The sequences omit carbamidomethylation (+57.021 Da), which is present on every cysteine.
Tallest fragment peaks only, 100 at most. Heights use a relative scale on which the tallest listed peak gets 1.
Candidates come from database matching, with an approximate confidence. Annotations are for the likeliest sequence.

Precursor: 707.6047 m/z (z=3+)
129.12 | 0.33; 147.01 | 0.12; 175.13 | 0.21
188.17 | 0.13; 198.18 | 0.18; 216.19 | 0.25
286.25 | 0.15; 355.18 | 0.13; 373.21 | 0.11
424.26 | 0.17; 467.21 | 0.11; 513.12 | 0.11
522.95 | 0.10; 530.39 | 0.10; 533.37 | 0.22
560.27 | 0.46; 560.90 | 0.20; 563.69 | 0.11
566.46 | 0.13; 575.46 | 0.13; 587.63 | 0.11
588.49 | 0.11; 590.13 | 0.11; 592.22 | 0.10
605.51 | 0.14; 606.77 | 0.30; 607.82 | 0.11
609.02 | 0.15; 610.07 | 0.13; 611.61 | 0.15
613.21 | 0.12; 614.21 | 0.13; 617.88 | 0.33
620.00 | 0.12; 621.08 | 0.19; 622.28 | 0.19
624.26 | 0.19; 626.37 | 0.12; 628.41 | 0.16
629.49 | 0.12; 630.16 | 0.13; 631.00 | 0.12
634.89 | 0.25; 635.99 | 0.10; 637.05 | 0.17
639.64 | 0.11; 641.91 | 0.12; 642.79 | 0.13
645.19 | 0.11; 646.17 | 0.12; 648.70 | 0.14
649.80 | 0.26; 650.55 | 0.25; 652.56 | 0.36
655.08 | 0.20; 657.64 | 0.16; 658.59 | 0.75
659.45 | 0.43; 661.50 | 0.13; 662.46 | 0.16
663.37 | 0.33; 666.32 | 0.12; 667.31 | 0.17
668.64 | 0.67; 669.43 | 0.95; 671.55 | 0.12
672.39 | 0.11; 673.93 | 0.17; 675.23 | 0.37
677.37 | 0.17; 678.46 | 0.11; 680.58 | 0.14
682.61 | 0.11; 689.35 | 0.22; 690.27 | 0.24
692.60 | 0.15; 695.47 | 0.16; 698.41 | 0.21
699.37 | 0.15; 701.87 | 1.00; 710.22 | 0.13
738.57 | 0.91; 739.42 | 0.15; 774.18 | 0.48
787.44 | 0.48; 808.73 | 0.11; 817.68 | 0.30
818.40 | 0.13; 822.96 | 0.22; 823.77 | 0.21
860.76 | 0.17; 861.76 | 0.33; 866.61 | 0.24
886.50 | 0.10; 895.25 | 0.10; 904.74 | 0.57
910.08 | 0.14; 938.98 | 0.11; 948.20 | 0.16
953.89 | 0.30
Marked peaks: y1 +R 175.13; y5 533.37; y10²⁺ 560.27; y11²⁺ +D 617.88; y14²⁺ +GDS(ph) 787.44; y15²⁺ +A 822.96; y16²⁺ +S 866.61; y17²⁺ +S 910.08; b2 +QS 216.19; y12-H3PO4²⁺ 652.56; y14-H3PO4²⁺ 738.57; a2 or y3²⁺ 188.17; precursor-H3PO4³⁺ 675.23
Proposed peptides:
1. QSSSSAGDS(ph)DGEREDSAAER [strong, 95%]
Mods: phosphorylation on S9; Calculated monoisotopic mass: 2119.7927 Da; Precursor error: -0.2 ppm; Matched intensity: 20%; Backbone bonds with an ion: 9 of 19; Protein match: N-alpha-acetyltransferase 38, NatC auxiliary subunit (NAA38, Q9BRA0); Protein's organism: Homo sapiens; Precursor neutral mass: 2119.792 Da

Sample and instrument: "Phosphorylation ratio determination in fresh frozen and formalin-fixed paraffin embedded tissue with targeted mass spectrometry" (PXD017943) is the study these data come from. The sample was taken from Homo sapiens. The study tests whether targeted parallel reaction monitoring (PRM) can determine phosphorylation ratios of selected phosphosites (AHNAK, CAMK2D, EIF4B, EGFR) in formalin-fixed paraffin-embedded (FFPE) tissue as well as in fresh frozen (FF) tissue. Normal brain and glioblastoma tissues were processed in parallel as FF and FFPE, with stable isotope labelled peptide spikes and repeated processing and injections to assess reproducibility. Recorded for this sample: material: fresh frozen brain tissue; clinical group: normal brain. What were the spectra measured on? Orbitrap Fusion Lumos. Expect fragment mass errors of up to 0.5 m/z.